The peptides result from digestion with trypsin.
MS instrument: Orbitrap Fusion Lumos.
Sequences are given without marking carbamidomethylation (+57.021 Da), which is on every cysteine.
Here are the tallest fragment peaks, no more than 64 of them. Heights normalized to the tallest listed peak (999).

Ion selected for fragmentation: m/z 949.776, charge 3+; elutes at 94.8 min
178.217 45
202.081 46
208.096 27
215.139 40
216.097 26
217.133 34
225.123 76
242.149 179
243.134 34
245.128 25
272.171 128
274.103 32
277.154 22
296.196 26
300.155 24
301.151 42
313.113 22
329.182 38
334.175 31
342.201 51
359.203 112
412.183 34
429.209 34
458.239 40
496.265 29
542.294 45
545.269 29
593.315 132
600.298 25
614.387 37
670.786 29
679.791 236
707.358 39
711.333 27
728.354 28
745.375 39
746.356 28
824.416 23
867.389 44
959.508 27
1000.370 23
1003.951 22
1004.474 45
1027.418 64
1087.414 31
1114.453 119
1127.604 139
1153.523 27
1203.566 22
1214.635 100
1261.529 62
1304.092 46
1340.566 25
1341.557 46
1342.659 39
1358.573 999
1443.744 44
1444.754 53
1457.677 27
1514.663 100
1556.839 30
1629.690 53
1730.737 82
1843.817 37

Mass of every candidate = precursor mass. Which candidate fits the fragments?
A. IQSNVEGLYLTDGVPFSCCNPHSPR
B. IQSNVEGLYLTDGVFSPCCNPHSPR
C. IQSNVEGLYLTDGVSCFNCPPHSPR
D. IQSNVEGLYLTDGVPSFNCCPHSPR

Answer A: IQSNVEGLYLTDGVPFSCCNPHSPR.

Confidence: 99%
Ion assignments:
1358.573 y11
679.791 y11^2+
242.149 b2
593.315 y5
272.171 y2
1114.453 y9
359.203 y3
1514.663 y13
1730.737 y15
225.123 b2-NH3
1027.418 y8
1261.529 y10
1629.690 y14
202.081 int SN
1341.557 y11-NH3
542.294 b5
867.389 y7
301.151 int SNV
215.139 int LT
707.358 y6
329.182 b3
1843.817 y16
429.209 int QSNV
217.133 int PF-CO
274.103 int TDG
334.175 int GLY
670.786 y11-H2O^2+
496.265 y4
728.354 b7
1153.523 y20^2+
711.333 b7-NH3
216.097 int QS
1340.566 y11-H2O
245.128 int PF
300.155 int EGL
824.416 b8-NH3
1003.951 y17^2+
277.154 int LY